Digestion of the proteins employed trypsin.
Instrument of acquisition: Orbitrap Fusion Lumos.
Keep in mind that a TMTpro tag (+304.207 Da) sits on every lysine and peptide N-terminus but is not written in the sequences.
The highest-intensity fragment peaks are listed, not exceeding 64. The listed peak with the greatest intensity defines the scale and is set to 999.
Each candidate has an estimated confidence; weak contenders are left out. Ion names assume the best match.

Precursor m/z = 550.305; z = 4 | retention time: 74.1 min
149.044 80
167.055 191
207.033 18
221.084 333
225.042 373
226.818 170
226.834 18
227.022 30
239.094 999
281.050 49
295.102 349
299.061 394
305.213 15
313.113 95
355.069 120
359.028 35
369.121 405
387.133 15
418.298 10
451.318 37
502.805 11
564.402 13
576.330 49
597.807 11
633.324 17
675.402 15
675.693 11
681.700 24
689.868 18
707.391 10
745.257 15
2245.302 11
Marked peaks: [(707.391, "y5"), (502.805, "y8(2+)"), (418.298, "b1"), (597.807, "b8(2+)"), (633.324, "b9(2+)"), (689.868, "b10(2+)"), (576.330, "y4-17"), (305.213, "cleaved tag")]
Rank 1: IGGDRFDEAIINYVRR
How sure: 0.90
Alternatives: n/a
Mods: only the fixed ones
Elemental formula: C91[13C]7H157N27[15N]2O28
Theoretical neutral mass: 2197.1928 Da
Share of listed intensity explained: 4%
Backbone bonds with an ion: 5 of 15
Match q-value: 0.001
Neutral mass: 2197.191 Da
Order not shown by the fragments: G2-E8, N12-R16